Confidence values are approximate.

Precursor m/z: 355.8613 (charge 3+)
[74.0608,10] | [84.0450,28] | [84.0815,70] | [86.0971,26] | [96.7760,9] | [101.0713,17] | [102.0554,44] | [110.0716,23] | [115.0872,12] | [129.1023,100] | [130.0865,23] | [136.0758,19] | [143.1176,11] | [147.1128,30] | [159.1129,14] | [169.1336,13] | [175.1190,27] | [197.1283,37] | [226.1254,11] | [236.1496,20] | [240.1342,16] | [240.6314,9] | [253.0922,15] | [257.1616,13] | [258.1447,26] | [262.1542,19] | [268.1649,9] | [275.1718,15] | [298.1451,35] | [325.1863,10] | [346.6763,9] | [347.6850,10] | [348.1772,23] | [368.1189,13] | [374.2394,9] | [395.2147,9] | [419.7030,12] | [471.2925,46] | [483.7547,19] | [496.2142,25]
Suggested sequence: VKDHDPVQK
Match confidence: confident, 99%
Other contenders: none close
Molecular formula: C46H76N14O15 | Calculated monoisotopic mass: 1064.5615 Da | Precursor mass error: +0.6 ppm | Intensity explained: 63% | Cleavages seen: 7 of 8 | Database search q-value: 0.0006 | Precursor neutral mass: 1064.562 Da | Order not shown by the fragments: D3-H4
Peak assignments: 129.1023 is y1-H2O; 84.0815 is imm. K-NH3; 471.2925 is y4; 298.1451 is b5^2+; 147.1128 is y1; 84.0450 is imm. Q-NH3; 258.1447 is y2-NH3; 496.2142 is int KDHD; 110.0716 is imm. H; 130.0865 is y1-NH3; 236.1496 is y4^2+; 483.7547 is y8^2+; 101.0713 is imm. Q; 275.1718 is y2; 368.1189 is int DHD; 257.1616 is y2-H2O; 419.7030 is y7^2+; 74.0608 is y1^2+; 325.1863 is b3-H2O; 346.6763 is b6^2+; 240.6314 is b4^2+; 374.2394 is y3

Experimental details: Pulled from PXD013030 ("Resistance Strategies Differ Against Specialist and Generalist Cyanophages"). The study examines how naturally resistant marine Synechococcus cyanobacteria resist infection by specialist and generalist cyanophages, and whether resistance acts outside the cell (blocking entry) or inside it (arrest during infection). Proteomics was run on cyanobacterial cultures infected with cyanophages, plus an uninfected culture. Conditions of this sample: organism: Synechococcus; treatment: cyanophage infection. Protease used: trypsin. Fragmentation: HCD; instrument: Q Exactive.